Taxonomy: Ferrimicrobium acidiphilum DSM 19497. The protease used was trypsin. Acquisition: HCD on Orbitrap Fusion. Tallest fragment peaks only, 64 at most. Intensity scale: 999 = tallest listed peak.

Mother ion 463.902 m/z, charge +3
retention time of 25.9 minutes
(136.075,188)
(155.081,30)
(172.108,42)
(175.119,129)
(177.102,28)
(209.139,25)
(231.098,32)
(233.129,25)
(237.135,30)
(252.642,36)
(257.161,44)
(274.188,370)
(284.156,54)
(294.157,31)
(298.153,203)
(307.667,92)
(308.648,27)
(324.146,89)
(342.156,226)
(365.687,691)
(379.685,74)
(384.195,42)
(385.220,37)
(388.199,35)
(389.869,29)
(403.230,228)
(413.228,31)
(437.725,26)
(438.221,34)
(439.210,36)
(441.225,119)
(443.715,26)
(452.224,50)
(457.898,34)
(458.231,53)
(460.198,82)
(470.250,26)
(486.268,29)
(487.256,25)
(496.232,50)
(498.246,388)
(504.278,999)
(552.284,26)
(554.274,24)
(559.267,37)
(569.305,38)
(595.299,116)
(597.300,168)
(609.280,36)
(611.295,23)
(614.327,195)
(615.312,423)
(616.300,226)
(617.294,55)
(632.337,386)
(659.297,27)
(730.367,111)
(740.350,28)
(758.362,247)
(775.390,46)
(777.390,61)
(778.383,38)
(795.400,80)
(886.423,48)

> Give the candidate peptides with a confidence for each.
GFHVGPYQTEVR
Confidence: very strong, 99%
Runners-up: none

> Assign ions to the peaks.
[(136.075, "immonium Y"), (155.081, "int(GP)"), (175.119, "y1"), (177.102, "a2"), (209.139, "int(HV-28)"), (231.098, "int(TE)"), (237.135, "int(HV)"), (252.642, "y4^2"), (257.161, "y2-17"), (274.188, "y2"), (294.157, "int(HVG)"), (298.153, "b6^2"), (307.667, "y5-18^2"), (324.146, "b3-18"), (342.156, "b3"), (379.685, "b7^2"), (385.220, "y3-18"), (403.230, "y3"), (413.228, "a4"), (437.725, "y7-18^2"), (438.221, "y7-17^2"), (441.225, "b4"), (443.715, "b8^2"), (457.898, "p-18^3"), (458.231, "p-17^3"), (470.250, "a5"), (486.268, "y4-18"), (487.256, "y4-17"), (498.246, "b5"), (504.278, "y4"), (595.299, "b6"), (614.327, "y5-18"), (615.312, "y5-17"), (632.337, "y5"), (730.367, "a7"), (740.350, "b7-18"), (758.362, "b7"), (777.390, "y6-18"), (795.400, "y6"), (886.423, "b8")]

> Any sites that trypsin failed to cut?
It has none.

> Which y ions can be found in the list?
y1, y2, y3, y4, y5 and y6.

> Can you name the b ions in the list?
b3, b4, b5, b6, b7 and b8.

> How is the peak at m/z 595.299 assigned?
What appears at m/z 595.299 is b6, namely the first 6 residues (GFHVGP), charge 1+.